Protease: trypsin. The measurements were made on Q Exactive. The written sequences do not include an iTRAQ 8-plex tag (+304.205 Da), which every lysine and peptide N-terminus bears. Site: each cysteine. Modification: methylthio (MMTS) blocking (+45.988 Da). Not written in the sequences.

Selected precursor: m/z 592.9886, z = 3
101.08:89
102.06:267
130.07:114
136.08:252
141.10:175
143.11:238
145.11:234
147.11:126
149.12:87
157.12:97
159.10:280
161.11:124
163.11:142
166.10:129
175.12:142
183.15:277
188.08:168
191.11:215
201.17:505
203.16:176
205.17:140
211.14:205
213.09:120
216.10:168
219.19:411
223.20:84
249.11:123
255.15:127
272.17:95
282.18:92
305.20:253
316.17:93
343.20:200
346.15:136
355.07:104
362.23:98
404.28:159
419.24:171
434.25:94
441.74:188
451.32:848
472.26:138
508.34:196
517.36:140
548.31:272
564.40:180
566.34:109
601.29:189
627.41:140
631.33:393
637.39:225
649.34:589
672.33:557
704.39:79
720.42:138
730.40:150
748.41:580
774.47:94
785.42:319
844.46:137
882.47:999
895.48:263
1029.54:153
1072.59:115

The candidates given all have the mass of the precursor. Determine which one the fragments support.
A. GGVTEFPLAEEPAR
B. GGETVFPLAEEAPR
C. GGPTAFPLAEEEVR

B

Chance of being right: 99%
Peak assignments:
y1: 175.12
y2-17: 255.15
y2: 272.17
internal PLA: 282.18
y3: 343.20
b1: 362.23
y8(2+): 441.74
y4: 472.26
b3: 548.31
y5: 601.29
b4-18: 631.33
b4: 649.34
y6: 672.33
a5: 720.42
b5-18: 730.40
b5: 748.41
y7: 785.42
y8: 882.47
b6: 895.48
y9: 1029.54